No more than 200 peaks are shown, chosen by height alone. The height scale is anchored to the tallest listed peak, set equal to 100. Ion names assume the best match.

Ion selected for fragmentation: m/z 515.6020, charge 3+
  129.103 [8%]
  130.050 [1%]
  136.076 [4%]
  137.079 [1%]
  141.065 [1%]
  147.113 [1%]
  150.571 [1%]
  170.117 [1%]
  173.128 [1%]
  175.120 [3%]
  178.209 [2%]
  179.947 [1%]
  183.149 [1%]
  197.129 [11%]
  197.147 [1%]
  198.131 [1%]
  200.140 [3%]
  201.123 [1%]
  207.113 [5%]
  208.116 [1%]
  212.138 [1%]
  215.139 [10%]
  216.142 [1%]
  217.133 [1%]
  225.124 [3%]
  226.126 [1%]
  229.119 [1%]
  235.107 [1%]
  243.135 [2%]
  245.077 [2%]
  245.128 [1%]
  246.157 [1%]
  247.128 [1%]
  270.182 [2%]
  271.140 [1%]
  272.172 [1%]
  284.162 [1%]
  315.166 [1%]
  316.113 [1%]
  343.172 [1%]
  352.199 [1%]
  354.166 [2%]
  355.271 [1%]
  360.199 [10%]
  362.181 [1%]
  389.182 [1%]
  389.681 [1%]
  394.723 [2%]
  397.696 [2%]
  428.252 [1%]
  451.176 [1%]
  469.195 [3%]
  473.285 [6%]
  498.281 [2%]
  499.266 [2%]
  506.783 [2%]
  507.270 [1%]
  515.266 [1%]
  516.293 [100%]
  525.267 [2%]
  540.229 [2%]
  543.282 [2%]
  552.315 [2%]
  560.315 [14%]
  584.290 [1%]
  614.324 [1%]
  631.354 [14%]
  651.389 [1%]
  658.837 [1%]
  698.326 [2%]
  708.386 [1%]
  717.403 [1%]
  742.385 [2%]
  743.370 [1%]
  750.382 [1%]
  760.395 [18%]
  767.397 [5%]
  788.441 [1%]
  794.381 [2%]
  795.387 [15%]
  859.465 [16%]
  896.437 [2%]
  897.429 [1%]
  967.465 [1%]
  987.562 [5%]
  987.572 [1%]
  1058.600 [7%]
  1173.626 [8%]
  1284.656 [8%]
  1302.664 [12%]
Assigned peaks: y1+ 175.120, y2+ 246.157, y3+ 360.199, y4+ 473.285, y5+ 560.315, y6+ 631.354, y7+ 760.395, y8+ 859.465, y9+ 987.562, y10+ 1058.600, y11+ 1173.626, y12+ 1302.664, y13++ 708.386, b2+ 243.135, y3-NH3+ 343.172, y6-NH3+ 614.324, y7-H2O+ 742.385, y7-NH3+ 743.370, y12-H2O+ 1284.656, b2-H2O+ 225.124, b3-H2O+ 354.166, b4-H2O+ 469.195, b5-H2O+ 540.229, b7-H2O+ 767.397, b8-H2O+ 896.437, b8-NH3+ 897.429, a2+ 215.139, int(SL-CO) 173.128, int(AK) 200.140, int(SL) 201.123, int(VE) 229.119, int(ED) 245.077, int(DAK) 315.166, int(EDA) 316.113, int(AKVE) 428.252, a2+ iso1 216.142, b2-H2O+ iso1 226.126
Proposed sequence: ELEDAKVEASLNAR
Assignment confidence: almost certain, 99%
Mods: none
Calculated mass: 1543.7842 Da
Explained intensity: 47%
Cleavages seen: 13 of 13
Source protein: ubiquitinyl hydrolase 1 (LOC113503276, A0A7E5WJG2)
Taxon: Trichoplusia ni
Measured neutral mass: 1543.784 Da

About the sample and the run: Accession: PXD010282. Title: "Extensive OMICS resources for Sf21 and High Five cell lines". Species in the dataset: Spodoptera frugiperda and Trichoplusia ni. Sample conditions: strain: High Five; material: cells; extract: tryptic peptides, high pH reversed-phase prefractionated; method: MaxQuant Andromeda peak list, HCD FTMS. Cleavage enzyme: trypsin. Fragment peaks have been charge-reduced to 1+ wherever their charge could be determined.